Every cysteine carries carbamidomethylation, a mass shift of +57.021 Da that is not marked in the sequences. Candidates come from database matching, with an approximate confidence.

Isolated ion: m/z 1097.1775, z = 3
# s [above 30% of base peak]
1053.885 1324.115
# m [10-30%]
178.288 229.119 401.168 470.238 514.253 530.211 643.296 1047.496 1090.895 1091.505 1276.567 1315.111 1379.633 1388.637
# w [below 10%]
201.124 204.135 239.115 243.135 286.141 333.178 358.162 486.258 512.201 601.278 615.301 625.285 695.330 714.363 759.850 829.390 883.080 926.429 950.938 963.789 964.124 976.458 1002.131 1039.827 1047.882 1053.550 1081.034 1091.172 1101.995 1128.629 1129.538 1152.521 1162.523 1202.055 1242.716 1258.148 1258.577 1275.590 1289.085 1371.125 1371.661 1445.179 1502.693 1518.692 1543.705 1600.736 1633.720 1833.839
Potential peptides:
1. GDIDLEPFVTHTMSLDEINDAFDLMHEGK, 0.99
Elemental formula: C143H217N35O50S2; Calculated mass: 3288.4955 Da; Precursor error: +4.6 ppm; Explained intensity: 71%; Bonds covered: 24 of 28; Protein match: S-(hydroxymethyl)glutathione dehydrogenase (frmA, Q8X5J4); Protein positions: 333-361; Observed mass: 3288.511 Da; Order not shown by the fragments: G1-D2, H11-M13, G28-K29
Assigned peaks: internal VT (201.124), y2 (204.135), internal DI (229.119), internal TH (239.115), internal LE (243.135), b3 (286.141), y3 (333.178), internal DLE (358.162), b4 (401.168), y4 (470.238), a5 (486.258), b5 (514.253), y5 (601.278), a6 (615.301), b6-H2O (625.285), b6 (643.296), y12 2+ (695.330), y6 (714.363), y13 2+ (759.850), y7 (829.390), b17 2+ (950.938), y8 (976.458), y26 3+ (1002.131), y27 3+ (1039.827), y9 (1047.496), parent-H2O 3+ (1091.172), parent-NH3 3+ (1091.505), y19 2+ (1101.995), y20 2+ (1152.521), y10 (1162.523), y21 2+ (1202.055), y22 2+ (1275.590), y11 (1276.567), y23-H2O 2+ (1315.111), y23 2+ (1324.115), y24-H2O 2+ (1379.633), y24 2+ (1388.637), y25 2+ (1445.179), y26 2+ (1502.693), y13 (1518.692), b14 (1543.705), y14 (1633.720), y16 (1833.839)

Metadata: Species sampled: Escherichia coli. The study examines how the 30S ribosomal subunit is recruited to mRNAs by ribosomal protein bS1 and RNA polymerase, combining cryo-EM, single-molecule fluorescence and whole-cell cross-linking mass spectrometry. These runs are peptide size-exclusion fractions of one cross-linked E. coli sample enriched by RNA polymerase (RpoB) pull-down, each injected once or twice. Recorded for this sample: fraction: peptide SEC fraction 6. Enzyme: trypsin. Spectra from Orbitrap Fusion Lumos, fragmentation method HCD.